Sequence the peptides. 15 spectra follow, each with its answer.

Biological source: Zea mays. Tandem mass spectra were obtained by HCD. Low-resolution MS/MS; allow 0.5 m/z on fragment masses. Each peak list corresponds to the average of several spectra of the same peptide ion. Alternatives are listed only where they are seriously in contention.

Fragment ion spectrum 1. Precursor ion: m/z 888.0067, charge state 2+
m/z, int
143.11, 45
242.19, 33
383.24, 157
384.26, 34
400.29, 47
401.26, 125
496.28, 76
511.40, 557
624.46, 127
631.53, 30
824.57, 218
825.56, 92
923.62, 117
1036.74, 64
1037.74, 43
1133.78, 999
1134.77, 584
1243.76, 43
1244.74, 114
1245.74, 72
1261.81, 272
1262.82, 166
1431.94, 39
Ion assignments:
mz,ion
383.24,b4-H2O
401.26,b4
496.28,b5-H2O
511.40,y5
624.46,y6 or b6-H2O
631.53,y12^2
824.57,y8
825.56,y8 iso1
923.62,y9
1036.74,y10
1037.74,y10 iso1
1133.78,y11
1134.77,y11 iso1
1243.76,y12-H2O
1244.74,y12-NH3
1245.74,y12-NH3 iso1
1261.81,y12
1262.82,y12 iso1
1431.94,y14
Suggested sequence: ELTGIQPLVEALPPAAR (prob. 99%)
Backbone bonds with an ion: 8 of 16

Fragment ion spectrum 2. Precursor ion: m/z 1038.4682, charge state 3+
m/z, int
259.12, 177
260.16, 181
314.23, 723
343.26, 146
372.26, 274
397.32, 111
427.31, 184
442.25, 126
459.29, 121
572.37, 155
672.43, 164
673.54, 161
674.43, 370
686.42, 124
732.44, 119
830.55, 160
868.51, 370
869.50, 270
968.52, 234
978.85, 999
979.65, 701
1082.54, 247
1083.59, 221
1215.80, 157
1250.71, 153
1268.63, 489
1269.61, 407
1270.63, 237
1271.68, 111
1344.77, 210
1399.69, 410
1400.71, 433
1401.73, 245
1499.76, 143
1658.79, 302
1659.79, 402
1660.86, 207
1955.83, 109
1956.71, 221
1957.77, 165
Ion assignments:
mz,ion
314.23,b3
343.26,b6^2
397.32,y3
427.31,b4
674.43,y6
868.51,y8
978.85,y18^2
1082.54,y10
1250.71,y12-H2O
1268.63,y12
1269.61,y12 iso1
1399.69,y13
1400.71,y25^2
1658.79,y15
1955.83,y18
Suggested sequence: EALIEEMNLDPTVC[Carbamidomethyl]VMGEDVGHYGGSYK (prob. 90%)
Backbone bonds with an ion: 11 of 27

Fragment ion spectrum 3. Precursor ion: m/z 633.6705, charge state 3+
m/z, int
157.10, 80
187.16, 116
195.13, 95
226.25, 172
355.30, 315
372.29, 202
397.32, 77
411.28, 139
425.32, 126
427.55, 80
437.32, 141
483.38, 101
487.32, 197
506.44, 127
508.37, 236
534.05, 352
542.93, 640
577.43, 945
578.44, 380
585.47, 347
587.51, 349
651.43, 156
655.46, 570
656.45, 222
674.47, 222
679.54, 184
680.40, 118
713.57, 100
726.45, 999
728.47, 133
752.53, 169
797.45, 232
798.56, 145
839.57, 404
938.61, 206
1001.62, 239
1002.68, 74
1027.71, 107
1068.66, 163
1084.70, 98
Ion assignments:
mz,ion
226.25,y2-H2O
355.30,y3-NH3
372.29,y3
487.32,y4
542.93,b11-H2O^2 or y16-H2O^3
577.43,b6
578.44,b6 iso1
587.51,b12^2
655.46,y6
674.47,b7
726.45,y7
797.45,y8
798.56,y8 iso1
1001.62,b10
1002.68,b10 iso1
1027.71,y10
Suggested sequence: AAIAHIPPTETAAAPDQPK (prob. 99%)
Backbone bonds with an ion: 9 of 18

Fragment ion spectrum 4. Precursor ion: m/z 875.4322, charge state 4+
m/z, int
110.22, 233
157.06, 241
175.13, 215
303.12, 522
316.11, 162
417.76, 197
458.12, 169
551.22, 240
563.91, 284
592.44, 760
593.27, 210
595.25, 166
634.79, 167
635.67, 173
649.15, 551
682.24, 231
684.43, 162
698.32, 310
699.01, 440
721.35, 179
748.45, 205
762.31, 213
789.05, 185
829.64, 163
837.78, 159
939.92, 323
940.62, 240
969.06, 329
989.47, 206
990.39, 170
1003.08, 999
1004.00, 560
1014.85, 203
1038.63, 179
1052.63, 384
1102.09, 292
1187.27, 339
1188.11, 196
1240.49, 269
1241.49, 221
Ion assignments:
mz,ion
157.06,a2 or y1-H2O
175.13,y1
303.12,y2
316.11,b3
458.12,b5
563.91,b11^2
592.44,b12^2
595.25,b6
649.15,b13^2
682.24,b7
698.32,b14^2
762.31,y6
789.05,y13^2
939.92,y25^3
969.06,y26^3
989.47,b10
1003.08,y17^2
1052.63,y18^2
1102.09,y19^2
1187.27,y21^2
1240.49,y10
1241.49,y10 iso1
Suggested sequence: ALMAAHSPPLHGLVVPSEDAHQSEYVSEQDKR (prob. 99%)
Backbone bonds with an ion: 15 of 31

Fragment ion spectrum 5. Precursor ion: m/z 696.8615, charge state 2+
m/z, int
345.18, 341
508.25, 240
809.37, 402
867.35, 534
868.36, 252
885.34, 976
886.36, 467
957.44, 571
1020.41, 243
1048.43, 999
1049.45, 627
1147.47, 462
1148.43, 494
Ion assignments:
mz,ion
345.18,y3
508.25,y4
809.37,y7
867.35,b8-H2O
868.36,b8-H2O iso1
885.34,b8
886.36,b8 iso1
1020.41,a9
1048.43,b9
1049.45,b9 iso1
1147.47,b10
Suggested sequence: DIAHFETAYVVK (prob. 90%)
Backbone bonds with an ion: 4 of 11

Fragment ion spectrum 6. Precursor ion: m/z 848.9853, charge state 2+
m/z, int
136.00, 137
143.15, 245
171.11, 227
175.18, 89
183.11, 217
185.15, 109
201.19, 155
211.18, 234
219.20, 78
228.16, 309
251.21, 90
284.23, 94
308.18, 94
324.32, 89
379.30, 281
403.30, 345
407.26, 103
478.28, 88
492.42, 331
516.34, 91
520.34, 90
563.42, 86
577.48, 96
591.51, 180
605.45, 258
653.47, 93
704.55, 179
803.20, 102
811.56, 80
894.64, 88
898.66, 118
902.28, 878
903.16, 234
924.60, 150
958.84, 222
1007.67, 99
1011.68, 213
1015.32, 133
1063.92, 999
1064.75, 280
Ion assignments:
mz,ion
136.00,imm Y
143.15,a2
171.11,b2
201.19,y2-H2O
219.20,y2
284.23,b3
403.30,y4
516.34,y5
563.42,a6
591.51,b6 or b11^2
653.47,y6
894.64,y8
898.66,b9-H2O
1007.67,y9
Suggested sequence: AVLSGYVLLQHIPSSL (prob. 99%)
Backbone bonds with an ion: 8 of 15

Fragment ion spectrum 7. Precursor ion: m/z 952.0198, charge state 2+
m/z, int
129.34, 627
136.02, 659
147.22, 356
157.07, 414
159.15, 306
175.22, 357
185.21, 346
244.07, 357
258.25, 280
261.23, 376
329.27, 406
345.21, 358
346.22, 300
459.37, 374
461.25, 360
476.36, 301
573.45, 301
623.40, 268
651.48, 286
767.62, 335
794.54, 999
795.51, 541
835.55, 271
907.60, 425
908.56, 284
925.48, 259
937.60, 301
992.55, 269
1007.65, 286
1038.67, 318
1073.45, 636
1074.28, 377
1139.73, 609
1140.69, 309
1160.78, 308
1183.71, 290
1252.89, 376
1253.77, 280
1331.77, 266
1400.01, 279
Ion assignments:
mz,ion
129.34,b2
147.22,y1
244.07,b3
329.27,a4
345.21,y3
476.36,a5
573.45,y5
623.40,a6
651.48,b6
767.62,y7
937.60,y9
1038.67,y10
1139.73,y11
1140.69,y11 iso1
1252.89,y12
1253.77,y12 iso1
1400.01,y13
Suggested sequence: AGDLFFITTGLGHVEVVK (prob. 99%)
Backbone bonds with an ion: 11 of 17

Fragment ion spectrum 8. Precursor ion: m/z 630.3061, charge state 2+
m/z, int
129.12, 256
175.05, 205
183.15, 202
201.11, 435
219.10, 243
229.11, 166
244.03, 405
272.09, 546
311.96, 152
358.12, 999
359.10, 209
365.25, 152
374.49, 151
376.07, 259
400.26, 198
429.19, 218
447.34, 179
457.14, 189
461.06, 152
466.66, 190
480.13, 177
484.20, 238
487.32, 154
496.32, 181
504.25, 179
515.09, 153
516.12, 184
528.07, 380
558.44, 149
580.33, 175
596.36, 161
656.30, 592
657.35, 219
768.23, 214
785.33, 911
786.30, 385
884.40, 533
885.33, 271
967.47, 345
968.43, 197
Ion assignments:
mz,ion
175.05,y1
201.11,a2
229.11,b2
272.09,y2
358.12,b3-H2O
359.10,b3-H2O iso1
376.07,b3
400.26,y3
457.14,b4-H2O
516.12,y8^2
528.07,y4
656.30,y5
657.35,y5 iso1
785.33,y6
786.30,y6 iso1
884.40,y7
885.33,y7 iso1
Suggested sequence: EVM[Oxidation]VEQQQPR (prob. 99%)
Backbone bonds with an ion: 8 of 9

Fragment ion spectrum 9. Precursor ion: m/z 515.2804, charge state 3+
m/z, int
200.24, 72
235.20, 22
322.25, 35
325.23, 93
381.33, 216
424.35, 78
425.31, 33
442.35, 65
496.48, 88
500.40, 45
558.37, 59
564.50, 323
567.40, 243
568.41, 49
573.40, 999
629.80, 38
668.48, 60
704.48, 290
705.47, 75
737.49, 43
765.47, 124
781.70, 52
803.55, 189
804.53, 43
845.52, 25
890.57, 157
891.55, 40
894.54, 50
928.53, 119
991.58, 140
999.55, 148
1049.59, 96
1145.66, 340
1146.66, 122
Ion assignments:
mz,ion
381.33,y3
496.48,y8^2 or b5
564.50,y10-H2O^2
567.40,y4
568.41,y4 iso1
573.40,y10^2
629.80,y11^2
704.48,y5
705.47,y5 iso1
803.55,y6
804.53,y6 iso1
890.57,y7
891.55,y7 iso1
991.58,y8
1145.66,y10
1146.66,y10 iso1
Suggested sequence: ALTIPGTSVHWYAK (prob. 99%)
Backbone bonds with an ion: 8 of 13

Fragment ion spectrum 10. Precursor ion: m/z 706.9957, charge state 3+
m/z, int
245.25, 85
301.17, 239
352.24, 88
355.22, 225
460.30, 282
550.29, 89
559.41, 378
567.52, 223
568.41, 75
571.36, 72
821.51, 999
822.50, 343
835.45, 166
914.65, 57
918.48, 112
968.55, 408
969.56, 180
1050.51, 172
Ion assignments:
mz,ion
301.17,b3
352.24,b7-H2O^2
355.22,y3-H2O
460.30,y4
559.41,y5
567.52,b11-H2O^2
821.51,y7
822.50,y7 iso1
835.45,b8
918.48,b9-H2O
968.55,y8
969.56,y8 iso1
1050.51,b10
Suggested sequence: ANDVHPSNTNTFFDVSEPK (prob. 90%)
Backbone bonds with an ion: 7 of 18

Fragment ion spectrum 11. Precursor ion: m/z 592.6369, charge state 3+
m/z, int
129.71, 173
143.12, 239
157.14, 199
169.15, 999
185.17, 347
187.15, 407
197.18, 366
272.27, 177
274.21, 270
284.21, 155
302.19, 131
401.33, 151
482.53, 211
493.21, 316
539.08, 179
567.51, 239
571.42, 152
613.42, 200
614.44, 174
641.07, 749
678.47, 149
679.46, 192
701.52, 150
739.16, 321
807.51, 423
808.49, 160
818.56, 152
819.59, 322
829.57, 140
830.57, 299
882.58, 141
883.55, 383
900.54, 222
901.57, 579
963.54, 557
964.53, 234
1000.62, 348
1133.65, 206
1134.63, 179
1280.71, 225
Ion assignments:
mz,ion
169.15,b2-H2O
187.15,b2
272.27,a3
482.53,y9^2
493.21,y14^3
539.08,y10^2
567.51,y11^2
613.42,y5
641.07,y12^2
739.16,y14^2
807.51,y7
808.49,y7 iso1
963.54,y9
964.53,y9 iso1
1133.65,y11
1134.63,y11 iso1
1280.71,y12
Suggested sequence: EGLPVFGIGVGHSTYDK (prob. 99%)
Backbone bonds with an ion: 8 of 16

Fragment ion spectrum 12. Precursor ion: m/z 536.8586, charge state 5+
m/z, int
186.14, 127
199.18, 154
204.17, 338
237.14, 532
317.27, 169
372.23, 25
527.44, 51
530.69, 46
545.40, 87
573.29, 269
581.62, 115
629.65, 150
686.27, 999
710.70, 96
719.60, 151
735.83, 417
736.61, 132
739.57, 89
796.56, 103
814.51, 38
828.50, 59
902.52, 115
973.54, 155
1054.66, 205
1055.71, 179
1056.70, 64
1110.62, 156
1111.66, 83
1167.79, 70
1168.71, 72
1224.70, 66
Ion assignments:
mz,ion
317.27,a3
545.40,a5 or y14-H2O^3
573.29,b5
686.27,b6
719.60,y12^2
739.57,y6 or b19^3
902.52,y7
973.54,y8
1054.66,y18^2
1110.62,y9
1111.66,y9 iso1
1168.71,y20^2
Suggested sequence: EQSDLIEDVVDEVVHAYHHGFNK (prob. 90%)
Backbone bonds with an ion: 7 of 22

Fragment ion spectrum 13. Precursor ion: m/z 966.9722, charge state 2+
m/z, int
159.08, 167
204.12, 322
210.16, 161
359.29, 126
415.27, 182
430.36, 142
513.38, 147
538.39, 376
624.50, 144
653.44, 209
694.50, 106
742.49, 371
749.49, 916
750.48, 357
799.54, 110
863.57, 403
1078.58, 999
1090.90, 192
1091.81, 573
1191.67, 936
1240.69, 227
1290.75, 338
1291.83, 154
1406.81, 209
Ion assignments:
mz,ion
204.12,y2
415.27,b4
694.50,y13-H2O^2
742.49,b7
749.49,y7
750.48,y7 iso1
799.54,y15-H2O^2
863.57,y8
1078.58,y10
1191.67,y11
1290.75,y12
1291.83,y12 iso1
Suggested sequence: AMDPLDVLSQNPDSVFGK (prob. 90%)
Backbone bonds with an ion: 7 of 17

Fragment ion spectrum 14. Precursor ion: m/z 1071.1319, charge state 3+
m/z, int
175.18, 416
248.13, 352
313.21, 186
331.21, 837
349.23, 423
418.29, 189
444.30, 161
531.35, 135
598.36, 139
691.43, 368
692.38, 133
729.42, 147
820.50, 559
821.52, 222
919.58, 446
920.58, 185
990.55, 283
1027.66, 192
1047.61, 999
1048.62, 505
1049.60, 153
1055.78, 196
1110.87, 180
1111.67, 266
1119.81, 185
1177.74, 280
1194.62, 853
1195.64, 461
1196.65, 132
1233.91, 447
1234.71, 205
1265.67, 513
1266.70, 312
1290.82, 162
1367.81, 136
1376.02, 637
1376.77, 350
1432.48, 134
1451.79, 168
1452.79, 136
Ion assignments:
mz,ion
175.18,y1
248.13,b2
331.21,b3-H2O
349.23,b3
418.29,y3
444.30,b4-H2O
531.35,y4
691.43,y5
692.38,y5 iso1
820.50,y6
821.52,y6 iso1
919.58,y7
920.58,y7 iso1
990.55,y8
1047.61,y9
1048.62,y9 iso1
1055.78,y18^2
1111.67,b20^2
1119.81,y19^2
1194.62,y10
1195.64,y10 iso1
1233.91,y21^2
1265.67,y11
1266.70,y11 iso1
1376.02,y24^2
1432.48,y25^2
1451.79,y12
1452.79,y12 iso1
Suggested sequence: C[Carbamidomethyl]STIGNILDQGHC[Carbamidomethyl]GSC[Carbamidomethyl]WAFGAVEC[Carbamidomethyl]LQDR (prob. 99%)
Backbone bonds with an ion: 17 of 27

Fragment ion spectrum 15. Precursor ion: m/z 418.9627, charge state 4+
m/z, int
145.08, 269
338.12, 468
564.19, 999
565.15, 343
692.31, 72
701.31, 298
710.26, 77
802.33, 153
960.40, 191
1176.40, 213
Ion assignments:
mz,ion
145.08,a2
338.12,y2
564.19,y4
565.15,y4 iso1
692.31,y12-H2O^2
701.31,y5
802.33,y6
960.40,y8
1176.40,y10
Suggested sequence: ATVKPSEGTTHPEYR (prob. 90%)
Backbone bonds with an ion: 6 of 14